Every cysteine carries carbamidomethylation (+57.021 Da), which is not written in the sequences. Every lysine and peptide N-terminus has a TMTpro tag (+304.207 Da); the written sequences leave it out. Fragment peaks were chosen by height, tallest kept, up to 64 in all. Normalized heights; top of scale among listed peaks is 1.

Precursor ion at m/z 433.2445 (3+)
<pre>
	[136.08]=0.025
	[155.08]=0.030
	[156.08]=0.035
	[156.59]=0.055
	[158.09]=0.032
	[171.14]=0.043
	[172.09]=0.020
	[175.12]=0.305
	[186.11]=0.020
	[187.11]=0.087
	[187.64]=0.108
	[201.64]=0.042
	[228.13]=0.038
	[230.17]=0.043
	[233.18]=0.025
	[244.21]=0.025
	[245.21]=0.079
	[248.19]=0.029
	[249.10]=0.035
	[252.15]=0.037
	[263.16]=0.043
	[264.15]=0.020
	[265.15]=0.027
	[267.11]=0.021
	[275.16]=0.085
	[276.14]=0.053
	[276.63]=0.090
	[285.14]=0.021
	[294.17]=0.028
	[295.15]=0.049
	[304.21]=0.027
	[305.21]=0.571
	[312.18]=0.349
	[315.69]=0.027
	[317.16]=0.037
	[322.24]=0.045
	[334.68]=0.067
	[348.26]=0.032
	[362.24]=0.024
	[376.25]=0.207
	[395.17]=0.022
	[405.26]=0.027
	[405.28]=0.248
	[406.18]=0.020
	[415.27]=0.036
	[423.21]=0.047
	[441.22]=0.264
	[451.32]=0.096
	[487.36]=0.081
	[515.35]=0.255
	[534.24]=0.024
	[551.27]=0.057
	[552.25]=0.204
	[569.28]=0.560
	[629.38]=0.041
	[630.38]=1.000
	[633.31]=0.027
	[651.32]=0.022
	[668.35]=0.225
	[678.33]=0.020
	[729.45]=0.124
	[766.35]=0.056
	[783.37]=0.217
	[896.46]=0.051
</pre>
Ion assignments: 630.38 is b3, 305.21 is tag ion, 569.28 is y4, 312.18 is y2, 175.12 is y1, 441.22 is y3, 515.35 is b2, 668.35 is y5, 783.37 is y6, 552.25 is y4-NH3, 729.45 is b4, 276.63 is y4-NH3²⁺, 487.36 is a2, 334.68 is y5²⁺, 551.27 is y4-H2O, 766.35 is y6-NH3, 156.59 is y2²⁺, 276.14 is y4-H2O²⁺, 896.46 is y7, 295.15 is y2-NH3, 423.21 is y3-H2O, 228.13 is internal VQ, 249.10 is internal EH-H2O, 158.09 is y1-NH3, 294.17 is y2-H2O, 651.32 is y5-NH3, 395.17 is internal QEH, 285.14 is y4²⁺, 267.11 is internal EH
Ranking:
* PLDVQEHR	99%
Elemental formula: C50[13C]7H93N15[15N]2O17
Error: +0.4 ppm
Explained intensity: 74%
Bonds covered: 7 of 7
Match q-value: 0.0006
Protein match: Chromodomain helicase DNA binding protein 3 (Chd3, B1AR17)
Position in protein: 1707-1714

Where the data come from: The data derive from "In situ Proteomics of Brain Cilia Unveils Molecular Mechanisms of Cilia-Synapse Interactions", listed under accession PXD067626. Sampled organism(s): Mus musculus. Experimental condition: extract: streptavidin-enriched biotinylated proteins; fraction: fraction 3. The peptides come from proteins digested with trypsin. Precursor fragmentation: HCD.